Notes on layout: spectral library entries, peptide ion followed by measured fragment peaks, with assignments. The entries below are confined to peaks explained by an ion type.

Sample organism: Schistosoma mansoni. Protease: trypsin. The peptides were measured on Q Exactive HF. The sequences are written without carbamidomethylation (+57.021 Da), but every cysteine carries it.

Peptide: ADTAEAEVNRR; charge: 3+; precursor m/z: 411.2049
```text
88.040 [5%] (Imm-D)
102.055 [12%] (Imm-E)
145.097 [25%] (int. TA-CO)
155.081 [11%] (int. TA-H2O)
159.076 [33%] (a_2)
173.092 [39%] (int. TA)
175.119 [38%] (y_1)
183.076 [8%] (int. AE-H2O)
187.071 [24%] (b_2)
199.071 [5%] (int. DT-H2O)
201.087 [18%] (int. AE)
217.082 [3%] (int. DT)
270.108 [11%] (b_3-H2O)
272.670 [9%] (y_4++)
302.135 [5%] (int. TAE)
372.709 [30%] (y_6++)
428.240 [8%] (y_3-NH3)
472.748 [36%] (y_8++)
514.267 [5%] (y_9-H2O++)
527.302 [19%] (y_4-NH3)
544.334 [6%] (y_4)
580.788 [15%] (y_10++)
656.345 [24%] (y_5-NH3)
727.383 [28%] (y_6-NH3)
856.427 [27%] (y_7-NH3)
873.450 [31%] (y_7)
927.460 [5%] (y_8-NH3)
1045.537 [100%] (y_9)
1142.554 [17%] (y_10-H2O)
```
Confidence: 99%

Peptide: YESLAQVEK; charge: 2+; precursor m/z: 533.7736
```text
84.045 [6%] (Imm-E-H2O)
84.081 [12%] (Imm-K-NH3)
86.097 [31%] (Imm-L/I)
101.071 [2%] (Imm-Q)
102.055 [6%] (Imm-E)
129.102 [12%] (y_1-H2O)
130.086 [6%] (y_1-NH3)
136.075 [100%] (Imm-Y)
147.113 [11%] (y_1)
173.128 [5%] (int. SL-CO)
183.112 [3%] (int. SL-H2O)
200.103 [6%] (int. AQ)
200.139 [2%] (int. QV-CO)
201.123 [8%] (int. SL)
228.134 [2%] (int. QV)
258.144 [6%] (y_2-H2O)
265.117 [48%] (a_2)
272.159 [3%] (int. SLA)
276.154 [4%] (y_2)
293.112 [16%] (b_2)
362.135 [2%] (b_3-H2O)
375.222 [11%] (y_3)
380.144 [2%] (b_3)
400.218 [9%] (int. SLAQ)
486.253 [3%] (y_4-NH3)
503.281 [3%] (y_4)
574.319 [18%] (y_5)
687.402 [5%] (y_6)
774.435 [57%] (y_7)
885.466 [6%] (y_8-H2O)
903.475 [10%] (y_8)
```
Confidence: 99%

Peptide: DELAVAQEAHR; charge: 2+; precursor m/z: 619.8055
```text
86.097 [20%] (Imm-L/I)
101.071 [3%] (Imm-Q)
110.071 [3%] (Imm-H)
143.117 [3%] (int. AV-CO)
171.113 [3%] (int. AV)
175.119 [16%] (y_1)
185.128 [5%] (int. LA)
217.081 [29%] (a_2)
245.076 [62%] (b_2)
258.108 [2%] (int. QE)
295.151 [2%] (y_2-NH3)
312.177 [2%] (y_2)
330.165 [9%] (a_3)
358.160 [42%] (b_3)
383.214 [9%] (y_3)
429.197 [24%] (b_4)
512.257 [10%] (y_4)
640.314 [26%] (y_5)
694.329 [2%] (y_6-NH3)
711.350 [100%] (y_6)
793.390 [3%] (y_7-NH3)
810.419 [89%] (y_7)
881.456 [70%] (y_8)
994.541 [12%] (y_9)
```
Confidence: 90%

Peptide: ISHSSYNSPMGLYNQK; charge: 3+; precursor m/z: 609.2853
```text
129.102 [37%] (y_1-H2O)
136.076 [40%] (Imm-Y)
147.112 [25%] (y_1)
258.144 [19%] (y_2-NH3)
275.170 [27%] (y_2)
389.213 [19%] (y_3)
552.277 [43%] (y_4)
665.361 [10%] (y_5)
675.307 [9%] (b_6)
705.358 [8%] (y_6-NH3)
722.381 [100%] (y_6)
789.352 [7%] (b_7)
848.389 [16%] (a_8)
853.420 [69%] (y_7)
858.371 [34%] (b_8-H2O)
876.387 [16%] (b_8)
950.478 [56%] (y_8)
```
Confidence: 99%